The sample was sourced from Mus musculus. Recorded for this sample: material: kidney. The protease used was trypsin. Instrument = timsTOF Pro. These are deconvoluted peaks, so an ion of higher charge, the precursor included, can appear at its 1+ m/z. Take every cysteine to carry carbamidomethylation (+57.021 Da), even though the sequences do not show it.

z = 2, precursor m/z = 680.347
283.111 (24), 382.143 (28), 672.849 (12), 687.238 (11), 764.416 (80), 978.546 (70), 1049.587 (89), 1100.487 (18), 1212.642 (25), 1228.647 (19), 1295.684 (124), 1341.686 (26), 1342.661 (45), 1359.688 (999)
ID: M(+15.99)YAK(+86.04)EFDLLK
Conf.: strong
Monoisotopic mass: 1358.6792 Da
Share of listed intensity explained: 85%
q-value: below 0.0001
Precursor neutral mass: 1358.679 Da
Order taken from the database: E5-L8, L9-K10
Peak identities:
| m/z | ion |
|---|---|
| 764.416 | y6 |
| 978.546 | y7 |
| 1049.587 | y8 |
| 1212.642 | y9 |
| 382.143 | b3 |
| 1100.487 | b8 |
| 283.111 | a2 |
| 1359.688 | precursor |